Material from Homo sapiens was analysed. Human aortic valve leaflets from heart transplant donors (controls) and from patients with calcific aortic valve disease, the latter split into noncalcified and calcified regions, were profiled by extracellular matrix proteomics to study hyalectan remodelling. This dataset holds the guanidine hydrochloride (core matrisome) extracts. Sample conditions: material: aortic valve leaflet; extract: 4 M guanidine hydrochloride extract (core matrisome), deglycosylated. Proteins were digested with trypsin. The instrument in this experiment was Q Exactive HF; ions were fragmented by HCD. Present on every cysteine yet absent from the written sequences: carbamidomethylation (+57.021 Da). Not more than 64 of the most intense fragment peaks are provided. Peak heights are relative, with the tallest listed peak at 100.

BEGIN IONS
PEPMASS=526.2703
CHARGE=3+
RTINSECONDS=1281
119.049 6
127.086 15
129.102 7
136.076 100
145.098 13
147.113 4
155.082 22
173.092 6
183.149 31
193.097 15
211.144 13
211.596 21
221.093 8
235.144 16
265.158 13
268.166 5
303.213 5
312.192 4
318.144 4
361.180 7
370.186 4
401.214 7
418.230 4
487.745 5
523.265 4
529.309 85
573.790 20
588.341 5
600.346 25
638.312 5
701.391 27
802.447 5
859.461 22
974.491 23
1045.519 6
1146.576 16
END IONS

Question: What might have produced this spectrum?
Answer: YGPLTADGTTAPERK
Estimated probability: 99%
Other contenders: nothing close

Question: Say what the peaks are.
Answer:
127.086	int. GP-CO
129.102	y1-H2O
136.076	immonium Y
145.098	int. TA-CO
147.113	y1
155.082	int. GP
173.092	int. TA
183.149	int. PL-CO
193.097	a2
211.144	int. PL
221.093	b2
265.158	y4++
268.166	int. GPL
303.213	y2
312.192	int. PLT
318.144	b3
487.745	y9++
523.265	y10++
529.309	y4
573.790	y11++
600.346	y5
701.391	y6
802.447	y7
859.461	y8
974.491	y9
1045.519	y10
1146.576	y11

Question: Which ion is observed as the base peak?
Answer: The peak at m/z 136.076 comes from immonium Y, that is, the immonium ion of tyrosine.

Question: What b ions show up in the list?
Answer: b2 and b3.